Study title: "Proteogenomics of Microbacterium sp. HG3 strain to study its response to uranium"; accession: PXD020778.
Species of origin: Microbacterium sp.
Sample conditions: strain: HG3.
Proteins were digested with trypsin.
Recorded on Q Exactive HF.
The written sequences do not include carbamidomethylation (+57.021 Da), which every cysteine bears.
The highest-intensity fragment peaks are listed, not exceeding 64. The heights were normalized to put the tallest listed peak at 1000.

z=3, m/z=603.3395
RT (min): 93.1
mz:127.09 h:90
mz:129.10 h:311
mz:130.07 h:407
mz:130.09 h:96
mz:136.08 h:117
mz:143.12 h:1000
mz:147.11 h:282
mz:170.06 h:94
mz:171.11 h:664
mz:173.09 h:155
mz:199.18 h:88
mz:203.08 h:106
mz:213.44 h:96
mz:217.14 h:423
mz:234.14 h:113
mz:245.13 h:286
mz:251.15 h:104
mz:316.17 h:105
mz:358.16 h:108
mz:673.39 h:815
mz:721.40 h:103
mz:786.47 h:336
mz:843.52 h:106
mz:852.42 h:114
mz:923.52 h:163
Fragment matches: a2 (143.12) | y7 (673.39) | b2 (171.11) | int ML-CO (217.14) | y8 (786.47) | y1-H2O (129.10) | int ML (245.13) | y1 (147.11) | int TA (173.09) | y2 (234.14) | int LDE (358.16) | int AM (203.08) | int AML (316.17) | int LH (251.15) | y1-NH3 (130.09)
Best hit: VAMLLDELHLPLGTASK 0.90
Modifications: none
Molecular formula: C81H138N20O24S
Calculated monoisotopic mass: 1806.9914 Da
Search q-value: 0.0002
Observed mass: 1806.997 Da
Stretches of unproven order: V1-A2, M3-H9, P11-A15